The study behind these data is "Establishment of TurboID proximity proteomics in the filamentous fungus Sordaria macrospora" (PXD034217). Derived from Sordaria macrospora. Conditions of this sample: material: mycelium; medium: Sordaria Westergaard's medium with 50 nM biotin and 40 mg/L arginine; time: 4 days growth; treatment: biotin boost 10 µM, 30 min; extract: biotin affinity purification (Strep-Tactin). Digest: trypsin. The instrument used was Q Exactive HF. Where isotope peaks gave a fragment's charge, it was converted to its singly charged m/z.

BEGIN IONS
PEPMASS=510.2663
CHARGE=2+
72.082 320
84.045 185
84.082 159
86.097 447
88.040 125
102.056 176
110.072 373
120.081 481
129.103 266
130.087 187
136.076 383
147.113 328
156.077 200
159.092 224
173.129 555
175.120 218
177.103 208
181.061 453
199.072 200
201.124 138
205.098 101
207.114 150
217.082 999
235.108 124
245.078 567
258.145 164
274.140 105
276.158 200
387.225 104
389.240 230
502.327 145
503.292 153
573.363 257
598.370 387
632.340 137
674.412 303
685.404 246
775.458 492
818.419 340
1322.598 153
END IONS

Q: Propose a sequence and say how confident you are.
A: DETTALLEK
ID confidence: very strong

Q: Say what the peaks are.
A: 84.05 [Imm-E-H2O], 84.08 [Imm-K-NH3], 86.10 [Imm-L/I], 88.04 [a1+], 102.06 [Imm-E], 129.10 [y1-H2O+], 130.09 [y1-NH3+], 147.11 [y1+], 217.08 [a2+], 245.08 [b2+], 258.15 [y2-H2O+], 274.14 [internal-TTA], 276.16 [y2+], 387.23 [internal-TTAL], 389.24 [y3+], 502.33 [y4+], 573.36 [y5+], 674.41 [y6+], 775.46 [y7+]

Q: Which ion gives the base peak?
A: The signal at m/z 217.082 is annotated a2+: the first 2 residues (DE), charge 1+, minus CO.

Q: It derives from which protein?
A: Elongation factor 2 (SMACR_00852, A0A8S9A7J5), residues 295 to 303.

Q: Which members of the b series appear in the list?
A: b2.

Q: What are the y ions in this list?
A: y1, y2, y3, y4, y5, y6 and y7.